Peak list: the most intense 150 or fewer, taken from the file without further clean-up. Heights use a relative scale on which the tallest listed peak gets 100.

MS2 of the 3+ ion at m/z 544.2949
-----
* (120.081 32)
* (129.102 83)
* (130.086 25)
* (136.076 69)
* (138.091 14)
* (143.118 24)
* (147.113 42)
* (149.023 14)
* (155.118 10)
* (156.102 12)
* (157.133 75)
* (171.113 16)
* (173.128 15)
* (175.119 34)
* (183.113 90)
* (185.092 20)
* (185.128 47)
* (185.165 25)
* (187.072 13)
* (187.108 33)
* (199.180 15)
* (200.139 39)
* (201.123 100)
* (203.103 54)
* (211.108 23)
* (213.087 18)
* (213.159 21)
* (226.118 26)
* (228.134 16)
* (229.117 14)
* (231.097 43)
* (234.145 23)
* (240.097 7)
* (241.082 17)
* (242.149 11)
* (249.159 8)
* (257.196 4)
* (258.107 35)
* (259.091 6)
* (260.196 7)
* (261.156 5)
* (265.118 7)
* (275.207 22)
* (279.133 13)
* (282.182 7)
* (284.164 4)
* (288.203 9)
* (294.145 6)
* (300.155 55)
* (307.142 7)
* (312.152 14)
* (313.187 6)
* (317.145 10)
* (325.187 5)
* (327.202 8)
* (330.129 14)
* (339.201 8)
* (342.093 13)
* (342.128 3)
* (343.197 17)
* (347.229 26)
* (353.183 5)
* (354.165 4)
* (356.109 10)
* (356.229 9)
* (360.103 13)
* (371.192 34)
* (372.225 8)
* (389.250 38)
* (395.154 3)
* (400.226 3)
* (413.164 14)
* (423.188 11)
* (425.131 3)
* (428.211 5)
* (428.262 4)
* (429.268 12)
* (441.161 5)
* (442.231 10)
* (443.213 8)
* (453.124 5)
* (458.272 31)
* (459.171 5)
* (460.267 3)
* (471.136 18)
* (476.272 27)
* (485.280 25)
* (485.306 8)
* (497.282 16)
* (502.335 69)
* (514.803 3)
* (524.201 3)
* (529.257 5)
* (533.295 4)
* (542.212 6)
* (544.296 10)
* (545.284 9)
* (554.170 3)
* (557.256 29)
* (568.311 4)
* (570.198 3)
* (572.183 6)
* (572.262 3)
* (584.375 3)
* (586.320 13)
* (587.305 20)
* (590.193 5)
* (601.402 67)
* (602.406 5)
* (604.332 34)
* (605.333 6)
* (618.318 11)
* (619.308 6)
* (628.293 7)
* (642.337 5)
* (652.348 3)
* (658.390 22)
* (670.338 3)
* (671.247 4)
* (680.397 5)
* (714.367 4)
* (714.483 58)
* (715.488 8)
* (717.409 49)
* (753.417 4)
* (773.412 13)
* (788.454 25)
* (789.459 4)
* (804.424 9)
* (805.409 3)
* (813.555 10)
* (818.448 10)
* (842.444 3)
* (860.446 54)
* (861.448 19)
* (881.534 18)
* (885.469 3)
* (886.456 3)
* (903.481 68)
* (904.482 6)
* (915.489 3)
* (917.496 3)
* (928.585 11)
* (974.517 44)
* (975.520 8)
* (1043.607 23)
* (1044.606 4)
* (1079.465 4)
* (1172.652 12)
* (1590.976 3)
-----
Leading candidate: EVTEEDDVLVLNKK 90%
PTMs: none
Molecular formula: C70H119N17O27
Calculated mass: 1629.8461 Da
Mass error: +10.3 ppm
Explained intensity: 27%
Backbone bonds with an ion: 11 of 13
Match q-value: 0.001
Neutral mass: 1629.863 Da
Termini: one end was not made by the enzyme
Marked peaks: 147.113 y1; 275.207 y2; 389.250 y3; 502.335 y4; 601.402 y5; 714.483 y6; 813.555 y7; 928.585 y8; 1043.607 y9; 1172.652 y10; 229.117 b2; 129.102 y1-H2O; 130.086 y1-NH3; 257.196 y2-H2O; 372.225 y3-NH3; 485.306 y4-NH3; 584.375 y5-NH3; 211.108 b2-H2O; 312.152 b3-H2O; 201.123 a2; 327.202 internal VLN; 330.129 internal DDV; 342.093 internal EDD-H2O; 356.229 internal LNK; 360.103 internal EDD; 443.213 internal DDVL; 459.171 internal EDDV; 602.406 y5 isotope; 715.488 y6 isotope; 1044.606 y9 isotope

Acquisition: The biological material was derived from Schistosoma mansoni. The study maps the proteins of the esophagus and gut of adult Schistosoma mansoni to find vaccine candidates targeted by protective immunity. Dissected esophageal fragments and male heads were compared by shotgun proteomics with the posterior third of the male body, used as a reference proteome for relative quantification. The proteins had been digested by trypsin.